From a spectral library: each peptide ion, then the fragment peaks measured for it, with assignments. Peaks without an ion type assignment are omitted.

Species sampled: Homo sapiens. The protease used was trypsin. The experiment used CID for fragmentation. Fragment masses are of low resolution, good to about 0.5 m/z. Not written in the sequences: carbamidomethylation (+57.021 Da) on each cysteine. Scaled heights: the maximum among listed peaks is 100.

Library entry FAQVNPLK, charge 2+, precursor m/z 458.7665
191.14 22 a2
219.09 32 b2
347.18 23 b3
357.28 19 y3
449.60 87 prec-H2O(2+)
471.23 19 y4
570.38 62 y5
571.39 11 y5+i
698.43 100 y6
699.42 19 y6+i
769.45 16 y7
Est. probability: 0.99

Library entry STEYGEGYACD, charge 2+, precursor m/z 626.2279
294.09 14 y2
300.27 7 b3-H2O
318.16 7 b3
365.12 31 y3
463.17 10 b4-H2O
481.20 29 b4
528.27 10 y4
538.26 14 b5
585.20 100 y5
586.08 18 y5+i
617.23 74 prec-H2O(2+)
639.29 9 a6
649.24 16 b6-H2O
667.25 77 b6
668.30 14 b6+i
714.23 13 y6
724.28 11 b7
771.31 63 y7
772.32 16 y7+i
869.37 8 b8-H2O
887.38 53 b8
888.37 16 b8+i
934.40 21 y8
935.37 9 y8+i
958.37 22 b9
1118.46 11 b10
Est. probability: 0.99